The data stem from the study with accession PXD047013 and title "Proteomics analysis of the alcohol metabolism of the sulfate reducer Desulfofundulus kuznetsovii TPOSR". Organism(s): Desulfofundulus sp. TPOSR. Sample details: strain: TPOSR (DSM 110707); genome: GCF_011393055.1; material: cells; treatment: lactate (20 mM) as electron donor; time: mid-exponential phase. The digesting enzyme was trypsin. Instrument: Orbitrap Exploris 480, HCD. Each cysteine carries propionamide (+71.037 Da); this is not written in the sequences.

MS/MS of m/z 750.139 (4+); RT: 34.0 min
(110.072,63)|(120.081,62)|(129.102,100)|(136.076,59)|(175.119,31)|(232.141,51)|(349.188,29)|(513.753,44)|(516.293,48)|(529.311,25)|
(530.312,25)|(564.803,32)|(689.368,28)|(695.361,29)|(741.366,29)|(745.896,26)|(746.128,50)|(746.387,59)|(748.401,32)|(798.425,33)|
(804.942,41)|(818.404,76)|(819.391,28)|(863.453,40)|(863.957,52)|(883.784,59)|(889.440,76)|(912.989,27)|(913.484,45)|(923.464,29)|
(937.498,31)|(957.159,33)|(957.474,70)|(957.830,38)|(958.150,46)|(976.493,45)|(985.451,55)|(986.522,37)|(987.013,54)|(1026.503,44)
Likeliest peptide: KGYPISGLDRVPPDVMVFHAGTALEDGR
Posterior probability: 0.90
PTMs: none
Matched intensity: 52%
Bonds covered: 11 of 27
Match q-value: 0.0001
Protein match: Phosphoribosylamine--glycine ligase (purD, A0A1M6IV04)
Position in protein: 344-371
Residues whose order the peaks leave open: G2-Y3, P4-D14, V15-M16, T22-D26
Fragment assignments: [(889.440, "y9"), (818.404, "y8"), (110.072, "immonium H"), (120.081, "immonium F"), (136.076, "immonium Y"), (746.387, "b21^3"), (883.784, "y25^3"), (863.957, "b16^2 isotope"), (232.141, "y2"), (913.484, "b9-H2O"), (513.753, "y10^2"), (1026.503, "y10"), (863.453, "b16^2"), (986.522, "b18^2"), (957.159, "y27^3"), (748.401, "b14^2"), (175.119, "y1"), (349.188, "b3"), (912.989, "b17^2")]